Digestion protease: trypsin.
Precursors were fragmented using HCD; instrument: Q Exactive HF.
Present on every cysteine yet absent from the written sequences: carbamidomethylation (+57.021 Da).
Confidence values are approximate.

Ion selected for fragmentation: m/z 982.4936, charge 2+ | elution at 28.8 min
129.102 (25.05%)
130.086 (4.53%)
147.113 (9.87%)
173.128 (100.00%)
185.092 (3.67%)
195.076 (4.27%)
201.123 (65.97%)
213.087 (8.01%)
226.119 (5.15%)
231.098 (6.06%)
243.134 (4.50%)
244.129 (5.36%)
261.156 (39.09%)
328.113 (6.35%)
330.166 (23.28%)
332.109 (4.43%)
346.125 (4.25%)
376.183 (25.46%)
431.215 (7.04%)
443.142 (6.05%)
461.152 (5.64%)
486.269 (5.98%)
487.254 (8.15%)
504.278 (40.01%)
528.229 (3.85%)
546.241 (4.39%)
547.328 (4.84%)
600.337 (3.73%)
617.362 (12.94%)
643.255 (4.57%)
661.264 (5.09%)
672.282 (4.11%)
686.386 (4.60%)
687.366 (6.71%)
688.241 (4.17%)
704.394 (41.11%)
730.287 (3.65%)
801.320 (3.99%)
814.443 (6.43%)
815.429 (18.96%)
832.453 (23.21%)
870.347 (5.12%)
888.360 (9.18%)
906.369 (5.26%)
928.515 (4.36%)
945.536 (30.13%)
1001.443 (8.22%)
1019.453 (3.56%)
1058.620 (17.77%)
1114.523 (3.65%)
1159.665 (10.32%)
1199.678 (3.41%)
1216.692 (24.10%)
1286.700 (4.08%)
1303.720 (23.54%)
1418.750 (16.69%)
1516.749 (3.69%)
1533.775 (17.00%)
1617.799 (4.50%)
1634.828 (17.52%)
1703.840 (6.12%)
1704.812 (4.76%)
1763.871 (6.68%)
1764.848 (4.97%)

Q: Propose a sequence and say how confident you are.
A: SLETDDSGTLLQSIKDNK, 0.99

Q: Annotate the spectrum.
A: y1-18 = 129.10, y1-17 = 130.09, y1 = 147.11, a2 = 173.13, b2 = 201.12, internal ET-18 = 213.09, internal ET = 231.10, internal LE = 243.13, y2-17 = 244.13, y2 = 261.16, internal ETD-18 = 328.11, b3 = 330.17, internal TDD = 332.11, internal ETD = 346.13, y3 = 376.18, b4 = 431.22, internal ETDD = 461.15, y4-18 = 486.27, y4-17 = 487.25, y4 = 504.28, b5-18 = 528.23, b5 = 546.24, y5-17 = 600.34, y5 = 617.36, b6-18 = 643.26, b6 = 661.26, y6-18 = 686.39, y6-17 = 687.37, y6 = 704.39, b7-18 = 730.29, y7-18 = 814.44, y7-17 = 815.43, y7 = 832.45, b9-18 = 888.36, b9 = 906.37, y8-17 = 928.52, y8 = 945.54, b10-18 = 1001.44, b10 = 1019.45, y9 = 1058.62, b11-18 = 1114.52, y10 = 1159.67, y11 = 1216.69, y12-17 = 1286.70, y12 = 1303.72, y13 = 1418.75, y14-17 = 1516.75, y14 = 1533.78, y15-17 = 1617.80, y15 = 1634.83, b16 = 1703.84, y16 = 1763.87

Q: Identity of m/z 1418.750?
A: The annotation at m/z 1418.750 is y13, which stands for the last 13 residues (DSGTLLQSIKDNK), charge 1+.